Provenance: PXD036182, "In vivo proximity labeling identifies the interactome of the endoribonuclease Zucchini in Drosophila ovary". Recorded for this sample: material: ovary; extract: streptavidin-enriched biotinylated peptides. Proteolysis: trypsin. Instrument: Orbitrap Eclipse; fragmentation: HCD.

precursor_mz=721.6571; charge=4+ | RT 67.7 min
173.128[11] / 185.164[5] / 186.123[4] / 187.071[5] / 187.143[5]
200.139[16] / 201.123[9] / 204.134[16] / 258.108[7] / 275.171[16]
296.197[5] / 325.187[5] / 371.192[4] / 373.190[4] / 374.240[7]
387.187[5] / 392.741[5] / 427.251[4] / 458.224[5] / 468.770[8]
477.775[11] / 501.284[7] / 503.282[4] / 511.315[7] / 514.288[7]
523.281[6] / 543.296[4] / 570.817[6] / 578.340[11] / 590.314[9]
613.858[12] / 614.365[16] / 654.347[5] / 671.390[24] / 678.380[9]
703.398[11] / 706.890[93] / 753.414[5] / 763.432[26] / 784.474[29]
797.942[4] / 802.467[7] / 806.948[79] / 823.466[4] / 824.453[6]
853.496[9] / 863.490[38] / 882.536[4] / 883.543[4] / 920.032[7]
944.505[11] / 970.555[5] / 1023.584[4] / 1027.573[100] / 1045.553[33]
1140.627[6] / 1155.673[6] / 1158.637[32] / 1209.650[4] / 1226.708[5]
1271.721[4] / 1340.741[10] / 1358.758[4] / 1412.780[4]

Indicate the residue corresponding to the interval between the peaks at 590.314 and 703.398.
The spacing comes out at 113.084. That corresponds to leucine or isoleucine (L/I), residue mass 113.084.

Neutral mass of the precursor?
A neutral mass of 2882.599 Da follows from (m/z − 1.00728) × 4.

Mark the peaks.
y2 (204.134), y3 (275.171), y4 (374.240), y5 (503.282), y6 (590.314), y7 (703.398), y8 (802.467), y10 (1027.573), y10^2+ (514.288), y11 (1155.673), y11^2+ (578.340), y12 (1226.708), y12^2+ (613.858), y13^2+ (678.380), y14 (1412.780), y14^2+ (706.890), y15^2+ (763.432), y16^2+ (806.948), y17^2+ (863.490), y18^2+ (920.032), y19^2+ (970.555), b4 (501.284), b5 (614.365), b6 (671.390), b7 (784.474), b7^2+ (392.741), b8 (944.505), b9 (1045.553), b9^2+ (523.281), b10 (1158.637), b11 (1271.721), b12 (1358.758), b25^2+ (1340.741), y2-18 (186.123), y16-18^2+ (797.942), b10-18 (1140.627), b10-18^2+ (570.817), internal IS-28 (173.128), internal GE (187.071), internal AK (200.139), internal IS (201.123), internal GEA (258.108), internal PQV (325.187), internal LGEA (371.192), internal LC[Carbamidomethyl]V (373.190), internal SLGE (387.187), internal PQVLSE (654.347)

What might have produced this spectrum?
KLC[Carbamidomethyl]VLGLC[Carbamidomethyl]TLISLGEAKPQVLSEVAGK (prob. 0.99)